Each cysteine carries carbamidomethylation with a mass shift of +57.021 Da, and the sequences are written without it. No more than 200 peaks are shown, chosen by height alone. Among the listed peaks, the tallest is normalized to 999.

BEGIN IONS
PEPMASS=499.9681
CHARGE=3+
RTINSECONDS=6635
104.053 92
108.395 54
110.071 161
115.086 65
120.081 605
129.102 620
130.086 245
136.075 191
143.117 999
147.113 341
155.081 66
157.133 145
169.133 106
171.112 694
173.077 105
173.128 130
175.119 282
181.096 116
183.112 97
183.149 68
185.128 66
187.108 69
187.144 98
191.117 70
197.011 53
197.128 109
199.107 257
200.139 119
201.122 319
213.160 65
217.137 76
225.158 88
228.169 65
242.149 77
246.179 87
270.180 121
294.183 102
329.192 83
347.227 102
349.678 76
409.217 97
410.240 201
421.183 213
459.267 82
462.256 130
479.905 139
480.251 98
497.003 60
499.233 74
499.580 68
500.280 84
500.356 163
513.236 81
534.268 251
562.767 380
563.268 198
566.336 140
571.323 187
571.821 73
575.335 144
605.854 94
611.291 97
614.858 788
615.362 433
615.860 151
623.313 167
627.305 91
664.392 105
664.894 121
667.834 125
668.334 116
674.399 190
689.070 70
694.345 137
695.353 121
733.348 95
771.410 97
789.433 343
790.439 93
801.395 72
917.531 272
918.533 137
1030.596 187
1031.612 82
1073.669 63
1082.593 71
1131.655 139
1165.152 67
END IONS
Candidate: GLVPTIKDVLDTVK
P(correct): 0.99
Calculated mass: 1496.8814 Da
Bond coverage: 12 of 13
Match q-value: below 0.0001
Residues the ladder does not order: G1-L2
Fragment annotation: 147.11 y1; 246.18 y2; 347.23 y3; 462.26 y4; 575.34 y5; 674.40 y6; 789.43 y7; 917.53 y8; 459.27 y8^2; 1030.60 y9; 1131.66 y10; 566.34 y10^2; 614.86 y11^2; 410.24 y11^3; 664.39 y12^2; 171.11 b2; 270.18 b3; 129.10 y1-H2O; 130.09 y1-NH3; 228.17 y2-H2O; 329.19 y6-NH3^2; 771.41 y7-H2O; 605.85 y11-H2O^2; 143.12 a2; 169.13 int VP-CO; 173.13 int TV-CO; 181.10 int PT-H2O; 183.11 int TV-H2O; 197.13 int VP; 199.11 int PT; 201.12 int TV; 213.16 int LV; 615.36 y11^2+i; 615.86 y11^2+2i; 664.89 y12^2+i; 790.44 y7+i; 918.53 y8+i

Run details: Source organism: Bacillus atrophaeus ATCC 9372. The sample: strain: ATCC 9372; material: spores; extract: SDS-PAGE single band, trypsin digest. The proteins were cleaved with trypsin. Instrument used: Q Exactive HF.